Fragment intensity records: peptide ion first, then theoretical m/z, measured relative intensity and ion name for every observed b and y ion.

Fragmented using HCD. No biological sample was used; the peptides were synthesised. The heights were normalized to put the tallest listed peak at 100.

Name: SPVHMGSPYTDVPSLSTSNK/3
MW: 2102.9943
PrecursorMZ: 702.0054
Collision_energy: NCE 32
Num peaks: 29
147.113 2 y1
185.092 7 b2
261.156 4 y2
284.160 2 b3
348.188 6 y3
397.187 12 b8(2+)
417.222 36 y8(2+)
421.219 6 b4
449.235 7 y4
466.756 1 y9(2+)
478.718 5 b9(2+)
529.242 4 b10(2+)
536.267 13 y5
552.260 7 b5
586.756 13 b11(2+)
609.281 6 b6
636.290 3 b12(2+)
649.352 11 y6
696.313 26 b7
736.384 18 y7
793.366 2 b8
833.436 100 y8
932.505 4 y9
956.429 10 b9
1047.532 4 y10
1057.477 2 b10
1148.579 3 y11
1172.504 27 b11
1271.573 8 b12

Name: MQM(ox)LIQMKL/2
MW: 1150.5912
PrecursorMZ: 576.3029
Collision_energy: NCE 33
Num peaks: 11
132.102 58 y1
260.106 100 b2
260.197 67 y2
391.237 37 y3
407.142 62 b3
519.296 45 y4
520.226 39 b4
632.380 35 y5
745.464 38 y6
892.499 54 y7
1020.558 20 y8

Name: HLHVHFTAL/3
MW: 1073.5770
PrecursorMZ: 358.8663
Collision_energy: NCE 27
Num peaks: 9
132.102 100 y1
203.139 11 y2
251.150 28 b2
312.672 97 b5(2+)
386.206 38 b6(2+)
436.730 38 b7(2+)
472.248 18 b8(2+)
487.278 30 b4
624.336 35 b5

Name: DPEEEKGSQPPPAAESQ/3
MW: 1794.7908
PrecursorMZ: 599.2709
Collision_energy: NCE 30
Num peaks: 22
147.076 100 y1
213.087 14 b2
234.108 95 y2
342.130 23 b3
363.151 3 y3
471.172 24 b4
500.715 7 b9(2+)
549.241 17 b10(2+)
597.767 19 b11(2+)
600.215 50 b5
602.278 2 y6
646.294 11 b12(2+)
681.812 21 b13(2+)
699.331 6 y7
717.331 16 b14(2+)
728.310 3 b6
781.852 3 b15(2+)
796.384 9 y8
872.363 4 b8
1000.422 45 b9
1097.475 8 b10
1194.527 2 b11

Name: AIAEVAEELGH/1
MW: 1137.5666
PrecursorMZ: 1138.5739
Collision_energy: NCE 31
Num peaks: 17
156.077 74 y1
185.128 20 b2
213.098 82 y2
256.166 30 b3
326.182 71 y3
385.208 96 b4
455.225 74 y4
484.277 68 b5
555.314 53 b6
584.267 56 y5
655.305 100 y6
684.356 84 b7
754.373 39 y7
813.399 92 b8
926.483 14 b9
954.453 20 y9
983.504 11 b10

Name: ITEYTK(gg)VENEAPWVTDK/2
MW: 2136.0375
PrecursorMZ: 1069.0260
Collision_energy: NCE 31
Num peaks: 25
147.113 9 y1
215.139 9 b2
262.140 14 y2
344.182 13 b3
363.187 50 y3
462.256 26 y4
507.245 11 b4
608.293 6 b5
648.335 3 y5
745.388 100 y6
765.383 6 y12(2+)
815.907 10 y13(2+)
816.425 34 y7
850.430 12 b6
897.439 5 y14(2+)
945.468 9 y8
949.499 10 b7
1012.484 10 y16(2+)
1059.510 24 y9
1078.542 5 b8
1188.553 48 y10
1287.622 38 y11
1392.664 3 b11
1529.759 10 y12
1630.807 8 y13

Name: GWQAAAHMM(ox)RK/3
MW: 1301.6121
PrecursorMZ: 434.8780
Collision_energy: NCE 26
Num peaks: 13
244.108 44 b2
359.678 4 y5(2+)
372.167 4 b3
395.197 5 y6(2+)
430.715 12 y7(2+)
450.249 2 y3
466.234 62 y8(2+)
530.263 100 y9(2+)
578.761 2 b10(2+)
581.290 4 y4
718.349 3 y5
789.386 2 y6
860.423 2 y7

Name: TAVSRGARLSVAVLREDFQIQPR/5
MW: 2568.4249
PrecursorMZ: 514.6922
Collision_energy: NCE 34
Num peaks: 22
173.092 47 b2
175.119 41 y1
272.172 65 y2
400.230 41 y3
500.288 12 b10(2+)
513.314 53 y4
549.823 12 b11(2+)
585.341 24 b12(2+)
594.671 100 b17(3+)
641.373 18 y5
643.694 29 b18(3+)
651.352 18 y10(2+)
666.713 6 y17(3+)
685.720 12 y18(3+)
686.380 41 b19(3+)
700.886 12 y11(2+)
724.075 6 b20(3+)
736.404 24 y12(2+)
785.939 6 y13(2+)
788.441 35 y6
829.455 12 y14(2+)
885.997 6 y15(2+)

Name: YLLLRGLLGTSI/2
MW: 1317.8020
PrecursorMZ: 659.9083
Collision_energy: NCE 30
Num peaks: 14
132.102 52 y1
219.134 100 y2
277.155 62 b2
390.239 16 b3
471.810 9 b8(2+)
490.287 7 y5
816.494 10 y8
829.529 42 b7
929.578 23 y9
942.614 64 b8
999.635 39 b9
1042.662 60 y10
1100.683 47 b10
1187.715 16 b11

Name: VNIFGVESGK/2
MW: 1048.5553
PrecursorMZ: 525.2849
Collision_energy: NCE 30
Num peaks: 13
147.113 6 y1
204.134 4 y2
214.119 94 b2
291.166 14 y3
327.203 18 b3
362.187 1 y7(2+)
418.729 2 y8(2+)
420.209 12 y4
519.277 7 y5
576.299 72 y6
723.367 100 y7
836.451 56 y8
950.494 24 y9

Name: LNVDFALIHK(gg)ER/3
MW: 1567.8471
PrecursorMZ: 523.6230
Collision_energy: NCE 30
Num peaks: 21
175.119 13 y1
228.134 71 b2
304.162 8 y2
327.203 5 b3
342.183 15 y4(2+)
398.725 10 y5(2+)
455.267 20 y6(2+)
490.785 28 y7(2+)
546.299 33 y3
564.320 78 y8(2+)
621.833 96 y9(2+)
660.335 4 b6
671.367 100 y10(2+)
683.358 75 y4
728.389 64 y11(2+)
796.442 47 y5
886.503 3 b8
909.526 24 y6
980.564 16 y7
1127.632 5 y8
1242.659 8 y9